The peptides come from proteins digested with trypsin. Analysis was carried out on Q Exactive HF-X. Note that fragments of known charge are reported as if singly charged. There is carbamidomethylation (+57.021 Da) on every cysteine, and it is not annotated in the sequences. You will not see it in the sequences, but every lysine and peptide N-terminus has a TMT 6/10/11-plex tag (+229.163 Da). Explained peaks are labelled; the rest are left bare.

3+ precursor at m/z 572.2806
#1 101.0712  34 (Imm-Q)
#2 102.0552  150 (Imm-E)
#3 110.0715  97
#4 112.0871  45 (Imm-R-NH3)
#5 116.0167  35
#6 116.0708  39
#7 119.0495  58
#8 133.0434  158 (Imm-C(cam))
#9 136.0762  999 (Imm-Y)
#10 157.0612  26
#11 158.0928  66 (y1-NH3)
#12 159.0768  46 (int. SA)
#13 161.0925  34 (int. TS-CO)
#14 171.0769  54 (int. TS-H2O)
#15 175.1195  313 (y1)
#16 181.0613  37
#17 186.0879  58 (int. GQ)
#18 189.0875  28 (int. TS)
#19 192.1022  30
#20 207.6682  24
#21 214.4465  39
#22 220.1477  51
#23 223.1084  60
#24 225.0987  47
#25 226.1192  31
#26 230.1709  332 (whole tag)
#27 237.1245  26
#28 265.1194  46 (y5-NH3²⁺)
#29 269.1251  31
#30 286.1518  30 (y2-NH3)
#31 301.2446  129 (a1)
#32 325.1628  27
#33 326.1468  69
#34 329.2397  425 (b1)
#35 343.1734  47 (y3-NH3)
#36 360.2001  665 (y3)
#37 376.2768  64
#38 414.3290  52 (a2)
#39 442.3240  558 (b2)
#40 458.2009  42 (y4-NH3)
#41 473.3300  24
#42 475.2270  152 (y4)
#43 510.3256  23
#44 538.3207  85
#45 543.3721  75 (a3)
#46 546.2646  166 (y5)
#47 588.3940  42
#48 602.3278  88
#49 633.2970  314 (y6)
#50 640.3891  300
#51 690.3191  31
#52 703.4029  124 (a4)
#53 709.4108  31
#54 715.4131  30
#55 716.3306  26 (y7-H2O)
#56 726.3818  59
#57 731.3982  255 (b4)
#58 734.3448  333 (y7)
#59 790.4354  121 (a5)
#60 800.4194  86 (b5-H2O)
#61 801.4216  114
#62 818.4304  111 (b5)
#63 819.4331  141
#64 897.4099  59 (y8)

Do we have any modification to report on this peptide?
No.

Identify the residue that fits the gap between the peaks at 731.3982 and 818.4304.
It works out to 87.0322, which fits serine (S) (residue mass 87.0320).

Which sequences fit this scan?
VIECSYTSADGQR
Estimated confidence: 99%

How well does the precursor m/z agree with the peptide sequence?
Against the calculated m/z of 572.2804, the error is +0.3 ppm.

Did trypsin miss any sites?
None.

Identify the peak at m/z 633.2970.
m/z 633.2970 corresponds to y6, i.e. the last 6 residues (SADGQR), charge 1+.

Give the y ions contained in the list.
y1, y3, y4, y5, y6, y7 and y8.